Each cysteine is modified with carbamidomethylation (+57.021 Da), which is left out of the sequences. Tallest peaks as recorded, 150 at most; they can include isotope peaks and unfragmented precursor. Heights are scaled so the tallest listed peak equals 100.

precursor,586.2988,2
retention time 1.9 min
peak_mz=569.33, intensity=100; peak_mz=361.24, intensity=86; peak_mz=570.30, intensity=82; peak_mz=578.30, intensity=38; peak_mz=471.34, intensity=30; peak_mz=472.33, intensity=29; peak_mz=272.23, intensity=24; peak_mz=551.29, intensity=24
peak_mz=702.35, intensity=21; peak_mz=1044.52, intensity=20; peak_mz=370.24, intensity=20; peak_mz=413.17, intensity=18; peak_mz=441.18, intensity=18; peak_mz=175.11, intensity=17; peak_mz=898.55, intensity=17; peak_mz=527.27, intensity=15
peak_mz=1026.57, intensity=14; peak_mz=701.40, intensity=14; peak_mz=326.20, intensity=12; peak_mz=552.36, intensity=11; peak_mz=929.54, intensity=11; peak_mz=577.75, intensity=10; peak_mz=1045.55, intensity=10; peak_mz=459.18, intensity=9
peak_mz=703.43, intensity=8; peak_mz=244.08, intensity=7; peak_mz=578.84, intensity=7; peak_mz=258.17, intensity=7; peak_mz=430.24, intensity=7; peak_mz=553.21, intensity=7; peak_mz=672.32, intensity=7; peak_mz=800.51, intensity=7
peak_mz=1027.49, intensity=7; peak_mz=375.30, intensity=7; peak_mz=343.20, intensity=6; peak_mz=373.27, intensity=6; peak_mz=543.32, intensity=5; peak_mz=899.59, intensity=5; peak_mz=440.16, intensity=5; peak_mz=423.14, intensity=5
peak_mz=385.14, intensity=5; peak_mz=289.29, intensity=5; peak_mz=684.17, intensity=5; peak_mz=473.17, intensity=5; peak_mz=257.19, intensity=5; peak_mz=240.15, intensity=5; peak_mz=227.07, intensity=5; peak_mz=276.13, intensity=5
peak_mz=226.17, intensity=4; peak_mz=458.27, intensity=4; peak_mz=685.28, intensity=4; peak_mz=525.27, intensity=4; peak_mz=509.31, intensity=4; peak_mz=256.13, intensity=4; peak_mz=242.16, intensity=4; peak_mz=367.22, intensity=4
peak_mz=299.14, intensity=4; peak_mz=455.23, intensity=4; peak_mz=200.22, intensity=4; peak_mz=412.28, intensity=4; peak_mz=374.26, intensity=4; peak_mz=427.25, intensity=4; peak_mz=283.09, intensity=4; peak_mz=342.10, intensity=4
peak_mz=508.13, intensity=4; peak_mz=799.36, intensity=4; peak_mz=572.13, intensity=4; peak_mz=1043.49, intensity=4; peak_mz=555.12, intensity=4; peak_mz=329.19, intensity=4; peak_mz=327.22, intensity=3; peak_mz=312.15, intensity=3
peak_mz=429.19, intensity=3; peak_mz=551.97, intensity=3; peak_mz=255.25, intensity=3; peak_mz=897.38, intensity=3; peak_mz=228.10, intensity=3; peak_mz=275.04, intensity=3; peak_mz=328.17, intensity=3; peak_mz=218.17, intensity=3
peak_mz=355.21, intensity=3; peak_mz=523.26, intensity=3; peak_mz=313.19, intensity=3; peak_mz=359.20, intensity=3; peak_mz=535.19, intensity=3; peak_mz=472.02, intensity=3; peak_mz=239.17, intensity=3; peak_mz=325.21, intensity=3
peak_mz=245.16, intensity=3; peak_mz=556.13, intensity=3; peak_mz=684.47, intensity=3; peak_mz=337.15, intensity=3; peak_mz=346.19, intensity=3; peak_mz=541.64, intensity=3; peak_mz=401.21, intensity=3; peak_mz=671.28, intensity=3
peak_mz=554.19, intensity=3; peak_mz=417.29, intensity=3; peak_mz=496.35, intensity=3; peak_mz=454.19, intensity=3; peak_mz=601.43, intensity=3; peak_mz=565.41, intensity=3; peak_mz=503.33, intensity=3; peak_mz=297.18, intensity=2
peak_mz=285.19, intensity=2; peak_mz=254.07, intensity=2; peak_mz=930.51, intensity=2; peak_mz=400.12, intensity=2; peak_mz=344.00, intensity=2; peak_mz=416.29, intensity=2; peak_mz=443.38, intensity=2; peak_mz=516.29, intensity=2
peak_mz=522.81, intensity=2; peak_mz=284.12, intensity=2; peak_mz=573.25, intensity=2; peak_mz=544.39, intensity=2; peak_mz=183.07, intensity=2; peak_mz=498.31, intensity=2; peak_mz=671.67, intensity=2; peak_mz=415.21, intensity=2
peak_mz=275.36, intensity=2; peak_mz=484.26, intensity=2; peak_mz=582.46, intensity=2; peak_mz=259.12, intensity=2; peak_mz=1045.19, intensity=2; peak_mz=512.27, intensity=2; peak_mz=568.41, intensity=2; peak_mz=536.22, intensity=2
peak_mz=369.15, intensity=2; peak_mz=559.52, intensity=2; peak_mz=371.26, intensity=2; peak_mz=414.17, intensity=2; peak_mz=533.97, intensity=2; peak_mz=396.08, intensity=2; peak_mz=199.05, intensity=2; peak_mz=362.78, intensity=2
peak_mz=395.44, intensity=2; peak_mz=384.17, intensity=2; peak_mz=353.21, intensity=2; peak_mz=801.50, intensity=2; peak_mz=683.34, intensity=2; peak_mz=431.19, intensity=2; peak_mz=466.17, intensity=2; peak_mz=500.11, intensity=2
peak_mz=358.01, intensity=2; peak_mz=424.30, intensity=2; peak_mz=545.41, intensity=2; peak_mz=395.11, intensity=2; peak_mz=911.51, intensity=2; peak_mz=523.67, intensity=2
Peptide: KDEQAEPVQK, 90%
Mods: none
Error: -4.3 ppm
Cleavages seen: 5 of 9
Source protein: Uncharacterized protein (AB1Y20_006408, A0AB34J4F5)
Organism: Prymnesium parvum
Precursor neutral mass: 1170.583 Da
Stretches of unproven order: Q4-E6, P7-V8, Q9-K10
Matched peaks:
226.17 b2-H2O
227.07 b2-NH3
244.08 b2
355.21 b3-H2O
373.27 b3
471.34 y4
484.26 b4-NH3
701.40 b6
897.38 b8
1026.57 y9-NH3
1027.49 y9-NH3 M+1
1043.49 y9

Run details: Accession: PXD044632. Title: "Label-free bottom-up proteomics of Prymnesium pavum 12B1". This sample is of Prymnesium parvum origin. Recorded for this sample: strain: 12B1; material: lyophilized cell pellet; extract: tryptic peptides (urea/SDS lysate). The proteins were cleaved with trypsin. Fragmentation by CID; spectra measured on Orbitrap Fusion. Fragments were measured at unit resolution, so match them within 0.5 m/z.